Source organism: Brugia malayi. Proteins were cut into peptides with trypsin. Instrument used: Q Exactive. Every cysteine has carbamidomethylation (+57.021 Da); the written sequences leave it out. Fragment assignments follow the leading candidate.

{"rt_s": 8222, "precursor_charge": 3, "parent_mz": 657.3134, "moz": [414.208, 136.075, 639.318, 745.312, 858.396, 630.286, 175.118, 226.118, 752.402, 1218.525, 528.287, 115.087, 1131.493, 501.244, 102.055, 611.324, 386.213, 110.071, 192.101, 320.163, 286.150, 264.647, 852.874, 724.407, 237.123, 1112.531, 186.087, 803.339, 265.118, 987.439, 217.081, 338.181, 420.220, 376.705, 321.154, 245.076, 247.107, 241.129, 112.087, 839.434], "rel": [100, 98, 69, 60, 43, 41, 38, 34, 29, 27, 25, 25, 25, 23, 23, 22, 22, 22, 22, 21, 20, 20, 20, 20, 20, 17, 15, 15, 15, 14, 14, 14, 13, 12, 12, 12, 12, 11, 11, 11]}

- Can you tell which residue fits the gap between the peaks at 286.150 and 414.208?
  With a residue mass of 128.059, glutamine (Q) matches the gap of 128.058.

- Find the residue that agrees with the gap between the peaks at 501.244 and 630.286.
  The residue mass of glutamate (E) is 129.043, which matches the gap of 129.042.

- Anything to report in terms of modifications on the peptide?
  No modifications to list.

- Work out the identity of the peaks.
  y1 +R: 175.118
y2 +Y: 338.181
y3 +Y: 501.244
y4 +E: 630.286
y5 +D: 745.312
y6 +L: 858.396
y7 +E: 987.439
y9 +GS: 1131.493
y10 +S: 1218.525
b2 +RE: 286.150
b3 +Q: 414.208
b5 +PQ: 639.318
b5++: 320.163
b6 +L: 752.402
b6++: 376.705
b7 +S: 839.434
b7++: 420.220
b10 +GSE: 1112.531
y2-NH3: 321.154
a3: 386.213
a5: 611.324
a6: 724.407
internal SE: 217.081
internal QP: 226.118
internal DE: 245.076
immonium E: 102.055
immonium R-NH3: 112.087
immonium Y: 136.075

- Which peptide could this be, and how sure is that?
  REQPQLSGSELDEYYR (confidence 99%)

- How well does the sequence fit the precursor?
  +0.3 ppm, based on a calculated m/z of 657.3132.